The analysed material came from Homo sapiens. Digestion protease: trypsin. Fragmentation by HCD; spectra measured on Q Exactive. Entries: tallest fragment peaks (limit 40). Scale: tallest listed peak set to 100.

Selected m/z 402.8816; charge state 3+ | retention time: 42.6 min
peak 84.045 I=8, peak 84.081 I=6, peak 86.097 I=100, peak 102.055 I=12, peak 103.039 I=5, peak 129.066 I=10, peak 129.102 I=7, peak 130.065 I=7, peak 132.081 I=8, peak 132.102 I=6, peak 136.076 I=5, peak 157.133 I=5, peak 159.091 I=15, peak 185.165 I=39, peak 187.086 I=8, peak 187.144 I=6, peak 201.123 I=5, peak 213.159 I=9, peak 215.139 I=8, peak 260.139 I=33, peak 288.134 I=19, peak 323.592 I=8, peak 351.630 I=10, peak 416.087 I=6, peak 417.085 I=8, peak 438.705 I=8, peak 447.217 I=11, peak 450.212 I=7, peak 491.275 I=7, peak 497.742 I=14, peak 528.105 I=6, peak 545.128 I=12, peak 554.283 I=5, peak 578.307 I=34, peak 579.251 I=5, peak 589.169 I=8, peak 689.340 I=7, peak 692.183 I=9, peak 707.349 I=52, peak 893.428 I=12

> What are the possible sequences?
VLTWESGMRK
How sure: near certain

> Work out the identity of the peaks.
84.045	Imm-E-H2O
84.081	Imm-K-NH3
86.097	Imm-L/I
102.055	Imm-E
129.102	y1-H2O
159.091	Imm-W
185.165	a2
187.144	int LT-CO
213.159	b2
215.139	int LT
260.139	int TW-CO
288.134	int TW
438.705	y7-NH3++
447.217	y7++
491.275	y4
497.742	y8++
554.283	y9++
578.307	y5
689.340	y6-H2O
707.349	y6
893.428	y7

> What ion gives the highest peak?
mz=86.097; ion=Imm-L/I; description=the immonium ion of leucine or isoleucine

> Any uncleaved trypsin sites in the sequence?
missed=1; after R9.

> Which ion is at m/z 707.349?
What appears at m/z 707.349 is y6, namely the last 6 residues (ESGMRK), charge 1+.

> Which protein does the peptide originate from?
Collagen alpha-1(XII) chain (COL12A1, Q99715), residues 2414 to 2423.